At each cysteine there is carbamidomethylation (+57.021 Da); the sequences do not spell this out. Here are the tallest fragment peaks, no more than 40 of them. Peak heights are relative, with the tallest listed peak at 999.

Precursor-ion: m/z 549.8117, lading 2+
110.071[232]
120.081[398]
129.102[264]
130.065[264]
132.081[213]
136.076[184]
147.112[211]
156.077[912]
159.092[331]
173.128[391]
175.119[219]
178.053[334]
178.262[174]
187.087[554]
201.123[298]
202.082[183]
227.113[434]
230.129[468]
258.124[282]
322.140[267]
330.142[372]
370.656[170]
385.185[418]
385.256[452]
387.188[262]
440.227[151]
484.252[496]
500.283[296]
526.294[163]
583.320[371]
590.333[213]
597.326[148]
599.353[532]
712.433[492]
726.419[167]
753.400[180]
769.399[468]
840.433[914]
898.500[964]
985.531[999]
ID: ISGEIVDLPR
Match confidence: almost certain
Competing matches: none in contention
Modified residues: none; Precursor error: +0.7 ppm; Matched intensity: 33%; Backbone bonds with an ion: 7 of 9; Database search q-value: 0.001; From protein: Proliferation marker protein Ki-67 (Mki67, E9PVX6); Position in protein: 2463-2472; Taxon: Mus musculus; Termini: one end was not made by the enzyme
Peak identities:
| m/z | ion |
|---|---|
| 173.128 | a2 |
| 175.119 | y1 |
| 201.123 | b2 |
| 385.256 | y3 |
| 387.188 | b4 |
| 500.283 | y4 |
| 599.353 | y5 |
| 712.433 | y6 |
| 898.500 | y8 |
| 985.531 | y9 |

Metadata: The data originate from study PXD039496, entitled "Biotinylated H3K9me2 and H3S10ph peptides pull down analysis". This sample is of Mus musculus origin. Sample conditions: strain: EGFP-SSC cell line; material: spermatogonial stem cell lysate; treatment: H3K9me2 peptide bait; time: 48 h differentiation co-culture; extract: biotin-streptavidin peptide pull-down, on-bead digest. The sample was digested using trypsin. Instrument | Orbitrap Fusion Lumos. Fragment peaks have been charge-reduced to 1+ wherever their charge could be determined.